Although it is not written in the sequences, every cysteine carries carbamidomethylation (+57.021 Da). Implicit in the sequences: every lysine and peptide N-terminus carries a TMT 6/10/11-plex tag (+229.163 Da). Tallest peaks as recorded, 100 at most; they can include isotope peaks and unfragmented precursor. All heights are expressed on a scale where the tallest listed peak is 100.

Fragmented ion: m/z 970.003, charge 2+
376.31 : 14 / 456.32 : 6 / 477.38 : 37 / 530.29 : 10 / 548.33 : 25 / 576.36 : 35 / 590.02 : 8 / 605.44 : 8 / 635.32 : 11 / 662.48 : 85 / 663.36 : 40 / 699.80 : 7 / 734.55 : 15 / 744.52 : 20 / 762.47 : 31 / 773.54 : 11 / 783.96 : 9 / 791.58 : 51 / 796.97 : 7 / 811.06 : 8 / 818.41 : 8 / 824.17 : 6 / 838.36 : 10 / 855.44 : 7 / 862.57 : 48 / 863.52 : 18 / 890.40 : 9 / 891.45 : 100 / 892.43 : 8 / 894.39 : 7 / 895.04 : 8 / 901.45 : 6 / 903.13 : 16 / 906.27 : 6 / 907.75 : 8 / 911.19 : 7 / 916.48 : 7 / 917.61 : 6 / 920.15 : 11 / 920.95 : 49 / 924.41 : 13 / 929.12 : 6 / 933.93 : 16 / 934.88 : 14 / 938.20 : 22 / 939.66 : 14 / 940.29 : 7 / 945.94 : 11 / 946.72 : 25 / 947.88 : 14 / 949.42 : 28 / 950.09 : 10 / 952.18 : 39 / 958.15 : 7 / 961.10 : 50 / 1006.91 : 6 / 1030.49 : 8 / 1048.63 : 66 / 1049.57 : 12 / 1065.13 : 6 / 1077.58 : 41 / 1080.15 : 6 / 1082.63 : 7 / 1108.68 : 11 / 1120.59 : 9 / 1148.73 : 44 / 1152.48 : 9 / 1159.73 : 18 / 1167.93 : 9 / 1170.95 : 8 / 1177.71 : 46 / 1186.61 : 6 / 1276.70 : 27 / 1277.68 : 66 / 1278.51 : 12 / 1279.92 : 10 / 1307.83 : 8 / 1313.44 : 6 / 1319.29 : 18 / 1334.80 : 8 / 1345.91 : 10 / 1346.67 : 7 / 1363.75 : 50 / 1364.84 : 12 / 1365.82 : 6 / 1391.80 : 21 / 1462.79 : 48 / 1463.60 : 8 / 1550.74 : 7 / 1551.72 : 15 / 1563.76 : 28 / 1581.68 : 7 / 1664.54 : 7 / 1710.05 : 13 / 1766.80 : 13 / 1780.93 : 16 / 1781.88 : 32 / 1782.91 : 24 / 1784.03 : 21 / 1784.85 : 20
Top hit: SCVSVEWAEGGATK
Match confidence: firm
Other contenders: -
Mods: only the fixed ones; Molecular formula: C78[13C]8H137N19[15N]2O27S; Source protein: Kinesin-like protein KIF2C (KIF2C, Q99661); Protein's organism: Homo sapiens; Observed mass: 1937.991 Da; Order taken from the database: S1-C2
Ion assignments:
- 376.31: y1+
- 477.38: y2+
- 548.33: a3+ or y3+
- 576.36: b3+
- 605.44: y4+
- 635.32: a4+
- 662.48: y5+
- 734.55: a5+
- 744.52: b5-H2O+
- 762.47: b5+
- 773.54: y6-H2O+
- 791.58: y6+
- 862.57: y7+
- 891.45: b6+
- 892.43: b6+ isotope
- 961.10: parent-H2O++
- 1048.63: y8+
- 1049.57: y8+ isotope
- 1077.58: b7+
- 1120.59: a8+
- 1148.73: b8+
- 1159.73: y9-H2O+
- 1177.71: y9+
- 1276.70: y10+
- 1277.68: b9+
- 1278.51: b9+ isotope
- 1334.80: b10+
- 1363.75: y11+
- 1364.84: y11+ isotope
- 1391.80: b11+
- 1462.79: y12+
- 1463.60: y12+ isotope
- 1563.76: b13+

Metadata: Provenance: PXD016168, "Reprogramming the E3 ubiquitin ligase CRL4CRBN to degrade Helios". Biological source: Homo sapiens. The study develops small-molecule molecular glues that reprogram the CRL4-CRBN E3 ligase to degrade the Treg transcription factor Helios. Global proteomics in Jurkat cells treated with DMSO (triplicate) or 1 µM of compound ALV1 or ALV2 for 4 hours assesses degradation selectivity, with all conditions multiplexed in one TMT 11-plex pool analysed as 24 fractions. Sample conditions: run type: fraction series; strain: Jurkat; material: cells; health: T-cell acute lymphoblastic leukemia cell line; time: 4 hours; tmt channels: vehicle (DMSO) x3, ALV1 1 µM, ALV2 1 µM; fraction: 14. Proteins were cut into peptides with trypsin. Instrument: Orbitrap Fusion Lumos (fragmentation by CID). Fragment m/z values are accurate only to about 0.5.